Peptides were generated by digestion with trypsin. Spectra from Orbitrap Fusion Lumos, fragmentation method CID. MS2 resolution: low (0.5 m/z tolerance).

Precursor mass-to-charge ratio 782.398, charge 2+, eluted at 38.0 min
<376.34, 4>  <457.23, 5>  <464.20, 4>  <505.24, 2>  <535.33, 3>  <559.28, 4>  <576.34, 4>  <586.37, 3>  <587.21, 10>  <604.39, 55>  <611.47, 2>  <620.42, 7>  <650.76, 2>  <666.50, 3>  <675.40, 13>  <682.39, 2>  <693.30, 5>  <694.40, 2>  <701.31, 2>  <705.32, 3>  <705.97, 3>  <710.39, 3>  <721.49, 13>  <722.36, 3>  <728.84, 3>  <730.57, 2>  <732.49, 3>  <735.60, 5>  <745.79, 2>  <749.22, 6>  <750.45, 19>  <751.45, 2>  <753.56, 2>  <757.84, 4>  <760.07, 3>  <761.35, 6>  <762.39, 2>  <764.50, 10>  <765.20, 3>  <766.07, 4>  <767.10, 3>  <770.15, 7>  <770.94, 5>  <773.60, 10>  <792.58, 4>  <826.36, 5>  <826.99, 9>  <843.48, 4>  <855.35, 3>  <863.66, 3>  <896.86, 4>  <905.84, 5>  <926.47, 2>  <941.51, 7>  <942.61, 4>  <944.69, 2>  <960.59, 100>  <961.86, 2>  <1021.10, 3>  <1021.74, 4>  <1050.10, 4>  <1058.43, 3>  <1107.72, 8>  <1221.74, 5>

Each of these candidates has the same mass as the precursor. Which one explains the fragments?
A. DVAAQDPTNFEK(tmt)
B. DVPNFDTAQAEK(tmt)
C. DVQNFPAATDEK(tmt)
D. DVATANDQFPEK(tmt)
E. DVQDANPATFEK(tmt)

The answer is C, DVQNFPAATDEK(tmt). The b and y ion matches total 5 for A, 4 for B, 16 for C, 4 for D and 6 for E.

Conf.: confident
Peak labels:
m/z 960.59: y7
m/z 604.39: b5
m/z 675.40: y10(2+)
m/z 721.49: y4
m/z 773.60: precursor-H2O(2+)
m/z 587.21: b5-NH3
m/z 1107.72: y8
m/z 620.42: y3
m/z 457.23: b4
m/z 1221.74: y9
m/z 792.58: y5
m/z 843.48: b8
m/z 576.34: a5
m/z 376.34: y1
m/z 722.36: y4 M+1
m/z 586.37: b5-H2O
m/z 926.47: b9-H2O